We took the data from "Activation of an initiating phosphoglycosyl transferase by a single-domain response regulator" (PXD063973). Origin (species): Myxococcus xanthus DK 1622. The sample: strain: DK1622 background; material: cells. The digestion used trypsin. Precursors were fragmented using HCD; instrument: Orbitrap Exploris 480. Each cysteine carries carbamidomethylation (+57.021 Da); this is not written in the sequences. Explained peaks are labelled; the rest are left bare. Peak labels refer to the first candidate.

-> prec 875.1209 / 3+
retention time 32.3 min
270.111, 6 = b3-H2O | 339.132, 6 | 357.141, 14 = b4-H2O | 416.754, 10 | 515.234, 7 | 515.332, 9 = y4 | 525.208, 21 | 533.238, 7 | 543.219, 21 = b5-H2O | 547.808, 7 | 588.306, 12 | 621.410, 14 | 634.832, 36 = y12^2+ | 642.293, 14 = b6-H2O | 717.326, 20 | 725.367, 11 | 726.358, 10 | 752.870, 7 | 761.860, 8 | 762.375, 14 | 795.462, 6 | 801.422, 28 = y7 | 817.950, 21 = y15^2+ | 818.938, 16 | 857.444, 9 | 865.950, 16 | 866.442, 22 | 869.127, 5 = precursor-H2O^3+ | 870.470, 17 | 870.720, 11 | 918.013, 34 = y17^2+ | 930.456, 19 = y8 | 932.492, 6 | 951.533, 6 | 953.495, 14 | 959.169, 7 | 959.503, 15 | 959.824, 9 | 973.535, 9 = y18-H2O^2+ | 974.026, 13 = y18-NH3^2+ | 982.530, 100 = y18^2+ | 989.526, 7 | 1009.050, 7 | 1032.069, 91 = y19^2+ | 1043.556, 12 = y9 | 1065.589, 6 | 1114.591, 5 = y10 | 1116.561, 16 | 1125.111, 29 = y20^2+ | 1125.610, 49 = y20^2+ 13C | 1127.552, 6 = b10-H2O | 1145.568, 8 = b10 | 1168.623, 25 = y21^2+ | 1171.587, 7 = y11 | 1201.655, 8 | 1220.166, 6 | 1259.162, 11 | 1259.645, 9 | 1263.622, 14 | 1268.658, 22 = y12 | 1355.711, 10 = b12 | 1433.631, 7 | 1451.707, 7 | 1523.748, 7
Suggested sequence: EGTSWVESLRPLPGALEGNDQVLR
Conf.: very high
Elemental formula: C114H183N33O38; Calculated mass: 2622.3402 Da; Cleavages seen: 14 of 23; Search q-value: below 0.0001; Protein: WD domain G-beta repeat protein (MXAN_1658, Q1DBR3); Residues: 95-118; Residues the ladder does not order: E1-T3, S8-L9, P11-L12, G18-D20, Q21-R24